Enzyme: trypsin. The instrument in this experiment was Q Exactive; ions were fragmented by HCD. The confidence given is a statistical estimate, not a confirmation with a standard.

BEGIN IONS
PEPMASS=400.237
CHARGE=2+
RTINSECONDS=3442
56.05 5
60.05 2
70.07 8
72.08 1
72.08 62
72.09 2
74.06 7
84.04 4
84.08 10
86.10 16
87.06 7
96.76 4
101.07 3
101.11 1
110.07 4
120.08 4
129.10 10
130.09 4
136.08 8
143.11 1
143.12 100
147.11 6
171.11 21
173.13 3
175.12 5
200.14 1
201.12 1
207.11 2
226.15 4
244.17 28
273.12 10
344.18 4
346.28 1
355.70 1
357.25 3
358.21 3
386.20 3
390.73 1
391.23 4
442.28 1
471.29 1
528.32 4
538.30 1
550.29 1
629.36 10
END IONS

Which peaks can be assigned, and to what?
147.11 [y1 +K]; 244.17 [y2 +P]; 357.25 [y3 +L]; 471.29 [y4 +N]; 528.32 [y5 +G]; 629.36 [y6 +T]; 171.11 [b2 +AV]; 129.10 [y1-H2O]; 130.09 [y1-NH3]; 226.15 [y2-H2O]; 538.30 [b6-H2O]; 143.12 [a2]; 391.23 [precursor-H2O^2]; 173.13 [int. VT-CO]; 201.12 [int. VT]; 273.12 [int. TGN]; 386.20 [int. TGNL]; 70.07 [P immonium]; 72.08 [V immonium]; 74.06 [T immonium]; 84.08 [K-NH3 immonium]; 86.10 [L/I immonium]; 87.06 [N immonium]; 101.11 [K immonium]

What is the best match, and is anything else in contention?
AVTGNLPK
Estimated confidence: secure

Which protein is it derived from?
Uncharacterized protein (TRIADDRAFT_23113, B3RSZ3, Trichoplax adhaerens), residues 531 to 538.